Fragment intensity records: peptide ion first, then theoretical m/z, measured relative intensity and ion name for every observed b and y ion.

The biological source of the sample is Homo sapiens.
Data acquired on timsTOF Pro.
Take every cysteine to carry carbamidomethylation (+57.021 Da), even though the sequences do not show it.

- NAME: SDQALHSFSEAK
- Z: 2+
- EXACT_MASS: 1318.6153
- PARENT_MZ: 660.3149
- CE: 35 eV
#M/Z;Rel. Int. %;label
218.150;100.0;y2
331.125;43.4;b3
402.162;48.5;b4
515.246;45.5;b5
581.293;47.5;y5
652.305;53.5;b6
668.325;89.9;y6
739.337;38.4;b7
805.384;52.5;y7
886.405;39.4;b8

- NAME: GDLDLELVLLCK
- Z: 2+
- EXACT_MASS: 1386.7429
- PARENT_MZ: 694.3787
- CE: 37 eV
#M/Z;Rel. Int. %;label
286.140;26.5;b3
307.143;59.7;y2
401.167;45.0;b4
420.228;32.2;y3
514.251;37.9;b5
533.312;59.2;y4
632.380;43.6;y5
643.293;21.8;b6
745.464;100.0;y6
756.377;13.7;b7
874.507;37.5;y7
968.530;6.2;b9
987.591;24.6;y8
1102.618;22.8;y9
1215.702;12.8;y10
1241.645;19.4;b11

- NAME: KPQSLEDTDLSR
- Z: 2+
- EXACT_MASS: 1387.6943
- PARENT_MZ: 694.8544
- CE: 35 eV
#M/Z;Rel. Int. %;label
354.214;72.6;b3
375.235;86.3;y3
441.246;69.9;b4
490.262;41.1;y4
554.330;71.2;b5
591.310;53.4;y5
683.372;46.6;b6
706.337;16.4;y6
798.399;100.0;b7
835.379;67.1;y7
948.463;41.1;y8
1014.474;30.1;b9
1035.495;63.0;y9
1163.554;86.3;y10
1214.590;13.7;b11
1260.607;28.8;y11